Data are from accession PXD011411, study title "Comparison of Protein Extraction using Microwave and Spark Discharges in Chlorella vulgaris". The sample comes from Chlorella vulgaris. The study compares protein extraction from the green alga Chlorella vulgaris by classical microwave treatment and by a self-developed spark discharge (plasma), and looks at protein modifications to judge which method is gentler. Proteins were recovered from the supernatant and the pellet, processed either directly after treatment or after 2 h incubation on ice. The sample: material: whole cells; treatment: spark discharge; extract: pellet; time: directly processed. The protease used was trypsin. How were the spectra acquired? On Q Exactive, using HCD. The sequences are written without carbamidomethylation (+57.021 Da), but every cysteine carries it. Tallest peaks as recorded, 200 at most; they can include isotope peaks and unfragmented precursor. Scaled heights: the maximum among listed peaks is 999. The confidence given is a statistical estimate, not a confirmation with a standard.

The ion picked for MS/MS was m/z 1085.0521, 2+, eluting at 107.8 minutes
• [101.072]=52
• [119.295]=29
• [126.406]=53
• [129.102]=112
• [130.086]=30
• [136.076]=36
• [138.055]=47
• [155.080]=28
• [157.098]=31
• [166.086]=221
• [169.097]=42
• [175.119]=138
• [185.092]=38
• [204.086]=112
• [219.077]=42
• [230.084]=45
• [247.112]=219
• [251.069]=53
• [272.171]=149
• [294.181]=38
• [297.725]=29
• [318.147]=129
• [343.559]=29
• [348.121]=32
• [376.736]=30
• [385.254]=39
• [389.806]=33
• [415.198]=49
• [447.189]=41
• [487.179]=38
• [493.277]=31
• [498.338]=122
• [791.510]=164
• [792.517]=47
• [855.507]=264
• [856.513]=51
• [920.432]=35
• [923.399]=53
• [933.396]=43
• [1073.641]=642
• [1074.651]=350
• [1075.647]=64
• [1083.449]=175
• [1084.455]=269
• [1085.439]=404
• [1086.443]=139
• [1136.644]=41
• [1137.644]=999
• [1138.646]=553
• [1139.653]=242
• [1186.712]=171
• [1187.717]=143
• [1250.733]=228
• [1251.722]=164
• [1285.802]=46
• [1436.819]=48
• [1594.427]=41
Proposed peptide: VM(ox)AENGDSVLPGQPLM(ox)IIRP (confidence 99%)
Elemental formula: C93H157N25O30S2
Calculated mass: 2168.0970 Da
Precursor mass error: -3.4 ppm
Matched intensity: 61%
Backbone bonds with an ion: 10 of 19
Species: Chlorella vulgaris
Precursor neutral mass: 2168.090 Da
Order not shown by the fragments: V1-M2, N5-D7, S8-V9, P11-Q13, P14-M16, R19-P20
Ion assignments:
immonium Q: 101.072
internal-PG: 155.080
internal-M(ox)A: 219.077
b2: 247.112
y2: 272.171
b3: 318.147
internal-M(ox)AE: 348.121
y3: 385.254
b4: 447.189
internal-PGQPL: 493.277
y4: 498.338
y7-CH4SO: 791.510
y7-CH4SO iso1: 792.517
y7: 855.507
y7 iso1: 856.513
y10-CH4SO: 1073.641
y10-CH4SO iso1: 1074.651
y10-CH4SO iso2: 1075.647
y10: 1137.644
y10 iso1: 1138.646
y10 iso2: 1139.653
y11: 1250.733
y12-CH4SO: 1285.802
y13: 1436.819